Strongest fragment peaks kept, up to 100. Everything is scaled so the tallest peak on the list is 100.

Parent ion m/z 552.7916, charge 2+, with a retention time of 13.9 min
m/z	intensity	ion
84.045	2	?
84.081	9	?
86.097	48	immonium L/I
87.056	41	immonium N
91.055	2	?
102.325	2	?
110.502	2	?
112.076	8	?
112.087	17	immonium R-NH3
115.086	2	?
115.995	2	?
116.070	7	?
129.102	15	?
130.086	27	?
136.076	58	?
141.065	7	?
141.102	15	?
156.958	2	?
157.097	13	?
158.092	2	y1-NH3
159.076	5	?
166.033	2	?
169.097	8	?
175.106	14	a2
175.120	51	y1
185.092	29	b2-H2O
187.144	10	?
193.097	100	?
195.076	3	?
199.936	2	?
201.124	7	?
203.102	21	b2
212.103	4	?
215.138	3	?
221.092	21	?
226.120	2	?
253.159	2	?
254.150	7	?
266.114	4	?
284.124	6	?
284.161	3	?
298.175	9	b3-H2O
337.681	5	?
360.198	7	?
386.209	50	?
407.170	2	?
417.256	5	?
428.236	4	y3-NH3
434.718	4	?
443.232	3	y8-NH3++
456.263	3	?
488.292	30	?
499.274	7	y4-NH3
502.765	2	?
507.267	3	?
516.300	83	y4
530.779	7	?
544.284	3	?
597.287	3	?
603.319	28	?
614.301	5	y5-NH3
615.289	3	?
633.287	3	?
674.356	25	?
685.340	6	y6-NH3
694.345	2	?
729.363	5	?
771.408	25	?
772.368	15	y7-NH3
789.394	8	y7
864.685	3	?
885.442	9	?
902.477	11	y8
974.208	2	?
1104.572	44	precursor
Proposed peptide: TTLSADANRR
Match probability: 0.90
Monoisotopic mass: 1103.5683 Da | Mass error: +0.3 ppm | Organism: Priestia megaterium

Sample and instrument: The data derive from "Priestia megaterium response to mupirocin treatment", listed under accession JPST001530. This sample is of Priestia megaterium NBRC 15308 = ATCC 14581 origin. The study examines the expression of two isoleucyl-tRNA synthetase genes (ileS1, constitutive; ileS2, stress-induced and conferring mupirocin resistance) in Priestia megaterium. Cells were grown under control conditions and with mupirocin, and their proteomes were analysed. Sample details: strain: NBRC 15308 (ATCC 14581). Enzymatic digestion was performed using trypsin. Acquisition instrument: Q Exactive.